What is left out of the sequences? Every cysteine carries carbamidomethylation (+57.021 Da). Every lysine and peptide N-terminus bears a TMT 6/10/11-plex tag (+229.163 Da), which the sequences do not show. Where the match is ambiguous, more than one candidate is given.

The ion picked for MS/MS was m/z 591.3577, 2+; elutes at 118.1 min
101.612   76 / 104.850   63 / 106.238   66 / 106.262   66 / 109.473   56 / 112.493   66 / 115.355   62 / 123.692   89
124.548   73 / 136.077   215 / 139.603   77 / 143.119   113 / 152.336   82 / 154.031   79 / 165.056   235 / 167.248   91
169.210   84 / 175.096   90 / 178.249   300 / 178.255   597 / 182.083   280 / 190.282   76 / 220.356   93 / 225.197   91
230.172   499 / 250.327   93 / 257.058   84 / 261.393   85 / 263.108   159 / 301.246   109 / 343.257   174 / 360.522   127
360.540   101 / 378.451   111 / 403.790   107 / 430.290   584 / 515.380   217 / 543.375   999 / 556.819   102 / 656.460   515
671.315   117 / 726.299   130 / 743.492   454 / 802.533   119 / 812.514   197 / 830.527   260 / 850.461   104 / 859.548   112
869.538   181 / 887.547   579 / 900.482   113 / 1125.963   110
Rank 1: LSLISSGLY (confident)
Precursor mass error: +8.6 ppm; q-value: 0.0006; Neutral mass: 1180.701 Da; Cleavage: one end was not made by the enzyme; Residues the ladder does not order: none
Peaks accounted for:
101.612   76 ? / 104.850   63 ? / 106.238   66 ? / 106.262   66 ? / 109.473   56 ? / 112.493   66 ? / 115.355   62 ? / 123.692   89 ?
124.548   73 ? / 136.077   215 Imm-Y / 139.603   77 ? / 143.119   113 ? / 152.336   82 ? / 154.031   79 ? / 165.056   235 ? / 167.248   91 ?
169.210   84 ? / 175.096   90 ? / 178.249   300 ? / 178.255   597 ? / 182.083   280 y1 / 190.282   76 ? / 220.356   93 ? / 225.197   91 ?
230.172   499 whole tag / 250.327   93 ? / 257.058   84 ? / 261.393   85 ? / 263.108   159 ? / 301.246   109 ? / 343.257   174 b1 / 360.522   127 ?
360.540   101 ? / 378.451   111 ? / 403.790   107 ? / 430.290   584 b2 / 515.380   217 a3 / 543.375   999 b3 / 556.819   102 ? / 656.460   515 b4
671.315   117 ? / 726.299   130 ? / 743.492   454 b5 / 802.533   119 a6 / 812.514   197 b6-H2O / 830.527   260 b6 / 850.461   104 ? / 859.548   112 a7
869.538   181 b7-H2O / 887.547   579 b7 / 900.482   113 ? / 1125.963   110 ?

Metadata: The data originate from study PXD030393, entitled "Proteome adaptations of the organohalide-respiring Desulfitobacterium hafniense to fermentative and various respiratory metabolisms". Species sampled: Desulfitobacterium hafniense DCB-2. Protein digestion was performed with trypsin. Mass spectrometer Orbitrap Fusion Lumos, fragmentation HCD.